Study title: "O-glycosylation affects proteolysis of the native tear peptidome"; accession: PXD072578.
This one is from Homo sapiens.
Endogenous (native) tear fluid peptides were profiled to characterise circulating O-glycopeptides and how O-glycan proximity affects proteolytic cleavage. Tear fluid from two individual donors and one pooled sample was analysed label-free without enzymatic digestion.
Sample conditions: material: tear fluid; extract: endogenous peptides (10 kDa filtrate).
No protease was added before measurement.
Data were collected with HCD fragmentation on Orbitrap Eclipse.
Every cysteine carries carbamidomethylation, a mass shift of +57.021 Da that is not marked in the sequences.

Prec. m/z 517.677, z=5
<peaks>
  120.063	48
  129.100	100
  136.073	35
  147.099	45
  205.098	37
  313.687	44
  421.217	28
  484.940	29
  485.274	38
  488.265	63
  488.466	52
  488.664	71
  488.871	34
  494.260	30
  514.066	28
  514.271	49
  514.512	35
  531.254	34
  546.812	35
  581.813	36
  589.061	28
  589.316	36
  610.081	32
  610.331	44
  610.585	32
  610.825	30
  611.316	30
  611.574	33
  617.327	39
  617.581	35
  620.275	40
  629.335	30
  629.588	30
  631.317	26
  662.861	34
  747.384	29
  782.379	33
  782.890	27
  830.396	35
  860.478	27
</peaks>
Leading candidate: AAKMEVKKCVDTMAYEKRVLIT [0.60]
Peak labels:
514.271: p-17^5+
136.073: Imm-Y
662.861: y11^2+
531.254: b5
782.379: b14^2+